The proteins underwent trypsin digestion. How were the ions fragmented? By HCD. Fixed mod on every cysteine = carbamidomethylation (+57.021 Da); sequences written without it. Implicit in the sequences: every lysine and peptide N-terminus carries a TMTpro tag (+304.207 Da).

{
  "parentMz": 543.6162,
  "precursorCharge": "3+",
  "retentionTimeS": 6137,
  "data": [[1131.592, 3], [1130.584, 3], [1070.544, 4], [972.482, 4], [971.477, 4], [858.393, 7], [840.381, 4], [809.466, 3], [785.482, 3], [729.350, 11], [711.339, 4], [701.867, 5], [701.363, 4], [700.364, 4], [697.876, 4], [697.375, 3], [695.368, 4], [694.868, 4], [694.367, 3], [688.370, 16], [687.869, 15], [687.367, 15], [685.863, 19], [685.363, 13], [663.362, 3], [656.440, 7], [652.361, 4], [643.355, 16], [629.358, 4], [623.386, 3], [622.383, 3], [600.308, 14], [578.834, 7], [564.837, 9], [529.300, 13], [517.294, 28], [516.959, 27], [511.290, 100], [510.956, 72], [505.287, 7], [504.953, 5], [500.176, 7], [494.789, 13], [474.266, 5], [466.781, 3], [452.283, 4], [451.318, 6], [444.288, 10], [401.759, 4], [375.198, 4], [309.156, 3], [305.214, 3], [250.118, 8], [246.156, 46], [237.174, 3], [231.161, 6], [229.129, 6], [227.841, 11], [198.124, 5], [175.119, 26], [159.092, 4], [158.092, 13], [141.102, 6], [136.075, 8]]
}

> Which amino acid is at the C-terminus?
That is arginine (R).

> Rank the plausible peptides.
RVLEEGS(ph)VEAR, probability 99%

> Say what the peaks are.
{"511.290": "parent-H3PO4(3+)+i", "510.956": "parent-H3PO4(3+)", "246.156": "y2", "175.119": "y1", "643.355": "b9-H3PO4(2+)", "600.308": "y6-H3PO4", "494.789": "b6(2+)", "158.092": "y1-NH3", "529.300": "b7-H3PO4(2+)", "729.350": "y7-H3PO4", "578.834": "b8-H3PO4(2+)", "858.393": "y8-H3PO4", "656.440": "b3-NH3", "231.161": "b1(2+)", "229.129": "y2-NH3", "474.266": "y4", "375.198": "y3", "972.482": "y9-H3PO4+i", "1070.544": "y10-H3PO4", "971.477": "y9-H3PO4", "401.759": "b4(2+)", "305.214": "whole tag", "785.482": "b4-NH3"}

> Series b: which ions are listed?
b1, b4 and b6.

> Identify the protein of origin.
Coiled-coil domain-containing protein 124 (CCDC124, Q96CT7), residues 135 to 145.

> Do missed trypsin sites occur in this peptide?
1, on the C-terminal side of R1.

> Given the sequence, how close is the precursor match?
Calculated m/z: 543.6158; error: +0.8 ppm.